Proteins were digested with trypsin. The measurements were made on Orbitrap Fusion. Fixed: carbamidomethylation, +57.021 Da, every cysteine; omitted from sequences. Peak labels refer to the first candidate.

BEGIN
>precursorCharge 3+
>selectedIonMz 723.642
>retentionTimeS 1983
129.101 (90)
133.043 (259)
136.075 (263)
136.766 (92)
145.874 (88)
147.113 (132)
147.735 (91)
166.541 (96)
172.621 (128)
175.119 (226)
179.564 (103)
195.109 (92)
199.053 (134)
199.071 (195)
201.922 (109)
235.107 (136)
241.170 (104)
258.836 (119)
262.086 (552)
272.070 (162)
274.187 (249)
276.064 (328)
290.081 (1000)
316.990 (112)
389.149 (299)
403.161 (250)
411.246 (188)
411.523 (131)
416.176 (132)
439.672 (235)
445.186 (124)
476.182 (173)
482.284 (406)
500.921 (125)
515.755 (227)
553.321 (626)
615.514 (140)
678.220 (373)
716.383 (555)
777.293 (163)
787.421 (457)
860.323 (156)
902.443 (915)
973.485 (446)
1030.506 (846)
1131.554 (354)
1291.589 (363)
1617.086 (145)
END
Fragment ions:
  133.043 a(1)
  136.075 imm. Y
  175.119 y(1)
  235.107 int AY
  262.086 a(2)
  272.070 b(2)-H2O
  274.187 y(2)
  276.064 int CD
  290.081 b(2)
  389.149 int LCD
  403.161 b(3)
  411.246 y(3)
  476.182 int CDVT
  482.284 y(4)
  515.755 y(10)++
  553.321 y(5)
  678.220 b(5)
  716.383 y(6)
  777.293 b(6)
  787.421 y(7)
  860.323 b(7)-H2O
  902.443 y(8)
  973.485 y(9)
  1030.506 y(10)
  1131.554 y(11)
  1291.589 y(12)
Candidate: CELCDVTCTGADAYAAHVR
Confidence in the match: 0.99
PTMs: only the fixed ones
Elemental formula: C87H137N27O32S3
Monoisotopic mass: 2167.9085 Da
Intensity explained: 79%
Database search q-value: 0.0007